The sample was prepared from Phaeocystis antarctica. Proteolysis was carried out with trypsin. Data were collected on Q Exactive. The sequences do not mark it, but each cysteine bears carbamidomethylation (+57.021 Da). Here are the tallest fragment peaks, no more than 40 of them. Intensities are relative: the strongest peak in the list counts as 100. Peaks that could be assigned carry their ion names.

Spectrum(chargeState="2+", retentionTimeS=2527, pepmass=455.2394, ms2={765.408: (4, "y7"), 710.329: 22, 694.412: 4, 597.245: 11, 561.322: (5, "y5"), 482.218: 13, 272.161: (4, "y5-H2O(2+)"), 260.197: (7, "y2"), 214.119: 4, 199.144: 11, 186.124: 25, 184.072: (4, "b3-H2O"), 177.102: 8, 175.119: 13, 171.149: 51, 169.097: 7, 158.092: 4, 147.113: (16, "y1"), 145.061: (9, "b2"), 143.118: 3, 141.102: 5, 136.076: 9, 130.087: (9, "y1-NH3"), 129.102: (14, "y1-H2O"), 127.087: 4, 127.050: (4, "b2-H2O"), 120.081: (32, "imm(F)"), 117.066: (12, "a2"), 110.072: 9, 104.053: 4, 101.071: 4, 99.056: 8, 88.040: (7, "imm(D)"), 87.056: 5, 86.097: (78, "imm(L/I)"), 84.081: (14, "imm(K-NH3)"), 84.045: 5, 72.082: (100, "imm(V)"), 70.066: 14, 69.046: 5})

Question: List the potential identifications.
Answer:
- GSGFDSVLK: 99%

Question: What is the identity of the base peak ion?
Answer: m/z 72.082 = imm(V); the immonium ion of valine.